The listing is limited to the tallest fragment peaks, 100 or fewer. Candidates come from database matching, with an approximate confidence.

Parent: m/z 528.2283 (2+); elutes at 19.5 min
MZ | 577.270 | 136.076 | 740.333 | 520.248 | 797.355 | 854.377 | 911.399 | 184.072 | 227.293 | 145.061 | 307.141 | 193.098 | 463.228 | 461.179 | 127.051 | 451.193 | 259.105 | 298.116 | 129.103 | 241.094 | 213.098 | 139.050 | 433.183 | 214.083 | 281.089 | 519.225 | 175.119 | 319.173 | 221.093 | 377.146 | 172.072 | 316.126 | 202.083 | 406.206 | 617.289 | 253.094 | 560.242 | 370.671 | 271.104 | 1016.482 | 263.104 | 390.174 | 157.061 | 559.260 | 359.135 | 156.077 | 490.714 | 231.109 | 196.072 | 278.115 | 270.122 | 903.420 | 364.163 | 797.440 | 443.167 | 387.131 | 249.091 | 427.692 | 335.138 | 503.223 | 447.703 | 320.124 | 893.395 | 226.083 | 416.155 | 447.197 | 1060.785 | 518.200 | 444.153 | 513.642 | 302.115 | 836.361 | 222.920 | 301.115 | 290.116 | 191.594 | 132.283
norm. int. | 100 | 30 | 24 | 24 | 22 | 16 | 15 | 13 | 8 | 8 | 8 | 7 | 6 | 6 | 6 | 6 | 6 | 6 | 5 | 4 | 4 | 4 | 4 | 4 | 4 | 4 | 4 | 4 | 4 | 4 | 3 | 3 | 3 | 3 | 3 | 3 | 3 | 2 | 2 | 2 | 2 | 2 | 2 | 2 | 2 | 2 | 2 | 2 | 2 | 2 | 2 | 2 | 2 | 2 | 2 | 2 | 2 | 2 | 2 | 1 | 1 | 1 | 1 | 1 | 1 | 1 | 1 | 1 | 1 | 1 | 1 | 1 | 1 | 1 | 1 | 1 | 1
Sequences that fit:
1. GSGGGYGGGSGSR, probability 99%
Formula: C40H62N16O18
Precursor mass error: -0.7 ppm
Intensity explained: 79%
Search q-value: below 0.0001
Source protein: Keratin, type I cytoskeletal 9 (KRT9, P35527)
Peptide ends: one end was not made by the enzyme
Peaks accounted for: 577.270 [y7], 136.076 [Y immonium], 740.333 [y8], 520.248 [y6], 797.355 [y9], 854.377 [y10], 911.399 [y11], 184.072 [b3-H2O], 145.061 [b2], 193.098 [int. GY-CO], 463.228 [y5], 461.179 [b6-H2O], 127.051 [b2-H2O], 259.105 [b4], 298.116 [b5-H2O], 241.094 [b4-H2O], 519.225 [p-H2O²⁺], 175.119 [y1], 319.173 [y3], 221.093 [int. GY], 172.072 [int. GGG], 316.126 [b5], 202.083 [b3], 406.206 [y4], 560.242 [y7-NH3], 370.671 [y8²⁺], 390.174 [y9-H2O²⁺], 559.260 [y7-H2O], 490.714 [y12-H2O²⁺], 231.109 [a4], 278.115 [int. GGY], 427.692 [y10²⁺], 335.138 [int. GGGY], 503.223 [y6-NH3], 447.703 [y11-H2O²⁺ iso1], 893.395 [y11-H2O], 447.197 [y11-H2O²⁺], 518.200 [b7-H2O], 836.361 [y10-H2O]

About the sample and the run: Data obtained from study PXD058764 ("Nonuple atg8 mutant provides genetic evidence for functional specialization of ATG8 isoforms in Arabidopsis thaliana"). Source species: Arabidopsis thaliana. Sample conditions: strain: Col-0; material: seedlings, 7-day-old; extract: streptavidin pull-down of biotinylated proteins, on-bead trypsin digest. The digestion used trypsin. MS instrument: Orbitrap Exploris 480 | fragmentation: HCD.